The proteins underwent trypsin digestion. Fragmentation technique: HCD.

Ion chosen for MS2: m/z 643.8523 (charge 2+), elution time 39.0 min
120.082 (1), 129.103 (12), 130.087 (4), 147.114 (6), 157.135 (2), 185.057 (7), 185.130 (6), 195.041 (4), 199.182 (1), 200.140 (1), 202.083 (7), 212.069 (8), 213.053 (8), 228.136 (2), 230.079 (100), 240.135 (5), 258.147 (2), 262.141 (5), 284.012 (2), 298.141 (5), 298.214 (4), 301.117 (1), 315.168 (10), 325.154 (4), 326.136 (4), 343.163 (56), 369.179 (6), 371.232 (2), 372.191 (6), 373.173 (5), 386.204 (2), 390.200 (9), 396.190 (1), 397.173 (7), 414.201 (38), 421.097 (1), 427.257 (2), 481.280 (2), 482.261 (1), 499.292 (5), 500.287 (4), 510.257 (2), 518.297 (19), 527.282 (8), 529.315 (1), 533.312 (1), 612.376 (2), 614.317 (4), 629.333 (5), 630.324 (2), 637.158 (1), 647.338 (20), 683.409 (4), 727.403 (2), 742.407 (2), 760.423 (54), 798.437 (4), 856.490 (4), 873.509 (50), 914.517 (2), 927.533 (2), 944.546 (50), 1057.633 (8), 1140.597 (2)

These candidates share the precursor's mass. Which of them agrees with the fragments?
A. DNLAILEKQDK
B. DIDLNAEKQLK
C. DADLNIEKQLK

A, peptide DNLAILEKQDK. Counting the matched b and y ions gives 15 for A, 2 for B and 2 for C.

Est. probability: 0.99
Peak assignments:
- y1, 147.11
- y2, 262.14
- y3, 390.20
- y4, 518.30
- y5, 647.34
- y6, 760.42
- y7, 873.51
- y8, 944.55
- y9, 1057.63
- y9(2+), 529.32
- b2, 230.08
- b3, 343.16
- b4, 414.20
- b5, 527.28
- b10, 1140.60
- y1-H2O, 129.10
- y1-NH3, 130.09
- y3-H2O, 372.19
- y3-NH3, 373.17
- y4-H2O, 500.29
- y5-H2O, 629.33
- y6-H2O, 742.41
- y7-NH3, 856.49
- b2-H2O, 212.07
- b2-NH3, 213.05
- b3-H2O, 325.15
- b3-NH3, 326.14
- b4-H2O, 396.19
- b4-NH3, 397.17
- b5-NH3, 510.26
- a2, 202.08
- a3, 315.17
- a4, 386.20
- a5, 499.29
- internal LA-CO, 157.14
- internal LA, 185.13
- internal NL-CO, 200.14
- internal NL, 228.14
- internal EK-H2O, 240.14
- internal EK, 258.15
- internal LAI, 298.21
- internal LEK, 371.23
- internal AILE, 427.26